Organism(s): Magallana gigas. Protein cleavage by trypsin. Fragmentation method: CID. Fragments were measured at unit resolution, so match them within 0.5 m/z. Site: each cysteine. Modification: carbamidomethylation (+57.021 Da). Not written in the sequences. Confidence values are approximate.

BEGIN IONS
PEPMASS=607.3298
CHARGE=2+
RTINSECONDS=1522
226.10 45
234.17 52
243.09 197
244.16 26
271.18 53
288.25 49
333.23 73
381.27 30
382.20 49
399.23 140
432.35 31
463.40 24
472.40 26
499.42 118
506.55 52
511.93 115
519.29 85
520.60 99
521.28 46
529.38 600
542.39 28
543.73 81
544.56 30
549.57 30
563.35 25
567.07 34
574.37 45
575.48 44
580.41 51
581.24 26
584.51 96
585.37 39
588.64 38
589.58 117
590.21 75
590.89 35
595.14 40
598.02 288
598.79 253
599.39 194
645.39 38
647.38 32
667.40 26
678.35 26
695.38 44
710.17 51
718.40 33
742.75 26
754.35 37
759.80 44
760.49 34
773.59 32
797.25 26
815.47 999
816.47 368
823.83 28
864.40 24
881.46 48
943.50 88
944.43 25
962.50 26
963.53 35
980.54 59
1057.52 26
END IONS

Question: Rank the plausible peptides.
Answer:
1. GVNQPAQSVVSK (prob. 99%)

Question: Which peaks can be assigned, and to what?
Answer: 234.17: y2; 243.09: a3; 271.18: b3; 333.23: y3; 381.27: b4-H2O; 382.20: b4-NH3; 399.23: b4; 432.35: y4; 519.29: y5; 529.38: y10^2+; 647.38: y6; 667.40: a7; 678.35: b7-NH3; 695.38: b7; 718.40: y7; 815.47: y8; 816.47: y8 isotope; 864.40: b9-NH3; 881.46: b9; 943.50: y9; 944.43: y9 isotope; 962.50: b10-H2O; 963.53: b10-NH3; 980.54: b10; 1057.52: y10

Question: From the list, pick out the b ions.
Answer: b3, b4, b7, b9 and b10.

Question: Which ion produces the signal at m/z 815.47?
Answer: It is y8 at m/z 815.47: the last 8 residues (PAQSVVSK), charge 1+.

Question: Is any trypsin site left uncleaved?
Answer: None.

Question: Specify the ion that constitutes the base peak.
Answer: m/z 815.47 corresponds to y8, i.e. the last 8 residues (PAQSVVSK), charge 1+.